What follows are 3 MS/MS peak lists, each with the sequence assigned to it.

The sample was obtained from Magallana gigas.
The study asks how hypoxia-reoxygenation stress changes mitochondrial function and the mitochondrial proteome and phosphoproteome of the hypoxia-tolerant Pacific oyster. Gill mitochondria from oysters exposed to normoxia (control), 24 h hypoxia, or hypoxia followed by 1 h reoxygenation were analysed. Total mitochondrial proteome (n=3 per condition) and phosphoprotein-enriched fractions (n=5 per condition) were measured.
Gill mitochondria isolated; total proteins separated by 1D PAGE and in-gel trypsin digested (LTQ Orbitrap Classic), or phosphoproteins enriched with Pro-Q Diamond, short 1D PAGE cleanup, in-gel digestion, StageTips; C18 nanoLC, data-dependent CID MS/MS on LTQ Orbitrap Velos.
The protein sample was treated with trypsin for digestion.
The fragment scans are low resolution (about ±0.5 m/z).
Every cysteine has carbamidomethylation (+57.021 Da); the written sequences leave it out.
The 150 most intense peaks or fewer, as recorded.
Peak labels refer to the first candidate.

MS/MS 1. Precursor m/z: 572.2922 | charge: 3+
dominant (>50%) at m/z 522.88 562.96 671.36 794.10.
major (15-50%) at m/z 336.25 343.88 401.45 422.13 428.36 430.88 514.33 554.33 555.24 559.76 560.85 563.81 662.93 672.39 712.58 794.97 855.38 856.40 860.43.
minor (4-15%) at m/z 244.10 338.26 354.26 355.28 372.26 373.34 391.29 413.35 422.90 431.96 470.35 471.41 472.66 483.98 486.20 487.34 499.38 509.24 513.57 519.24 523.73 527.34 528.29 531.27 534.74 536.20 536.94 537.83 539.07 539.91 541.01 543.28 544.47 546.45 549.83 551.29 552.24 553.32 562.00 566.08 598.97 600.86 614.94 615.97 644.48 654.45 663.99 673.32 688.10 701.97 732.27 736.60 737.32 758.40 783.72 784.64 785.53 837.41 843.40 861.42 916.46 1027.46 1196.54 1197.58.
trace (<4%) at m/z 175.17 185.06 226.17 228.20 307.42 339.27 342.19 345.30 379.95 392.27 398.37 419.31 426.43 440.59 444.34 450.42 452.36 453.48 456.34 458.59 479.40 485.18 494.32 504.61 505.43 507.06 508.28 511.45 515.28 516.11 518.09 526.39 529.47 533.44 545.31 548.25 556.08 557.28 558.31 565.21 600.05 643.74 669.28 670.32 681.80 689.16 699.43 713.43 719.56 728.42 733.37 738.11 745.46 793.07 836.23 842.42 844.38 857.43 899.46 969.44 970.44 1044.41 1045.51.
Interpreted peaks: y6++ (336.25), y3-NH3 (355.28), y3 (372.26), b3 (391.29), b3 iso1 (392.27), y8++ (428.36), b7++ (430.88), b8-H2O++ or y4-NH3 (470.35), b4 (519.24), b9++ (522.88), b11++ (614.94), y12++ (662.93), y6 (671.36), y13++ (712.58), b6 (745.46), y7 (758.40), y14++ (794.10), y8 (855.38), y8 iso1 (856.40), b7 (860.43), b7 iso1 (861.42), y11 (1196.54), y11 iso1 (1197.58)
Hits:
#1 KYVKPEDPSPSDQPK	99%
Elemental formula: C76H119N19O26 | Intensity explained: 39%

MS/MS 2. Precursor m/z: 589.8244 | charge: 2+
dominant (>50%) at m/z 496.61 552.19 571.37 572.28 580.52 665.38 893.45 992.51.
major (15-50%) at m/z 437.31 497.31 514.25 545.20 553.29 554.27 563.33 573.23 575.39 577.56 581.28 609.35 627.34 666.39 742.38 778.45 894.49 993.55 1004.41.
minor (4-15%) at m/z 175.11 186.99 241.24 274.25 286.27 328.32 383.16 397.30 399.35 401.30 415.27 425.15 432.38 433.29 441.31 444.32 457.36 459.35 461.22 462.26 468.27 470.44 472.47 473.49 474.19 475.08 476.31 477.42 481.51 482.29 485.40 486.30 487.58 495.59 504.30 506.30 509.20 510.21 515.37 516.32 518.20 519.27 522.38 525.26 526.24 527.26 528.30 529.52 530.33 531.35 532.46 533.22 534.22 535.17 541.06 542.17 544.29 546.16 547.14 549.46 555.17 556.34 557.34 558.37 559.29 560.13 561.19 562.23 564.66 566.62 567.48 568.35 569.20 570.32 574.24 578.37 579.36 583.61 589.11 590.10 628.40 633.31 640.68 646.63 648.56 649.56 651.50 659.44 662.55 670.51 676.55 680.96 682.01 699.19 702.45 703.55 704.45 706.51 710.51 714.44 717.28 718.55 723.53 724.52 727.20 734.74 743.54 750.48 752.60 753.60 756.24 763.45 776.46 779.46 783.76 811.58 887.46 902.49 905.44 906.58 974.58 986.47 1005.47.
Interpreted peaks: y1 (175.11), b2 (186.99), y2 (274.25), b3 (286.27), b4-H2O (383.16), b4 (401.30), y3 (437.31), a5 (486.30), y8++ (496.61), b5 (514.25), b5 iso1 (515.37), y4-H2O (534.22), y4 (552.19), y4 iso1 (553.29), prec-H2O++ (580.52), b6-H2O (609.35), b6 (627.34), b6 iso1 (628.40), y5 (665.38), y5 iso1 (666.39), b7 (742.38), b7 iso1 (743.54), y6 (778.45), y6 iso1 (779.46), b8-H2O (887.46), y7 (893.45), y7 iso1 (894.49), b8 (905.44), b8 iso1 (906.58), b9-H2O (986.47), y8 (992.51), y8 iso1 (993.55), b9 (1004.41), b9 iso1 (1005.47)
Hits:
#1 SVVDLLDYVR	99%
Elemental formula: C53H87N13O17 | Intensity explained: 49%

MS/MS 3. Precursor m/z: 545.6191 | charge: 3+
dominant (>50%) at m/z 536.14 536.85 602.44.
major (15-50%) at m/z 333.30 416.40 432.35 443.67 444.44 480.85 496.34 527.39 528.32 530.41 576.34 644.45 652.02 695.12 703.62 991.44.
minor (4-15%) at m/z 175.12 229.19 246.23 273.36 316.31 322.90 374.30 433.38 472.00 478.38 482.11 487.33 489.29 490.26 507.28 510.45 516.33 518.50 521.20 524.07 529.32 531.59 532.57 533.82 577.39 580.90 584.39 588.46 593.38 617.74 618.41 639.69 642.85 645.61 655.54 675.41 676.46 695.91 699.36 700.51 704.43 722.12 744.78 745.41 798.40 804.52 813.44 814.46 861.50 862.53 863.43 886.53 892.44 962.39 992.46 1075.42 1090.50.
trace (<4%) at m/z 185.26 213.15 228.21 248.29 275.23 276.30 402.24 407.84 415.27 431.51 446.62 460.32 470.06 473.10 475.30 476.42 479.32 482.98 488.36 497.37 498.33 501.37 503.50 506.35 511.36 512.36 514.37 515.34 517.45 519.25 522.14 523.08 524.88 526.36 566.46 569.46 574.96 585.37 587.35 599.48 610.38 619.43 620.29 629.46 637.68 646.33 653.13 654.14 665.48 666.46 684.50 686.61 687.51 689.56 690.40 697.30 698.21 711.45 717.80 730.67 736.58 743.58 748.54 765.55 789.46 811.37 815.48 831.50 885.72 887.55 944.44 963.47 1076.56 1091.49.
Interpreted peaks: y1 (175.12), y2 (246.23), y6++ or b6-H2O++ (322.90), y3 (333.30), y4 (432.35), y4 iso1 (433.38), b9++ (496.34), y10++ (536.14), b10-H2O++ (536.85), b11++ (602.44), y6 (644.45), b12++ (652.02), y7 (743.58), b8 (892.44), b9 (991.44), b9 iso1 (992.46), b10 (1090.50), b10 iso1 (1091.49)
Hits:
#1 KFSDSPDDVVIVSAR	99%
Elemental formula: C71H115N19O25 | Intensity explained: 36%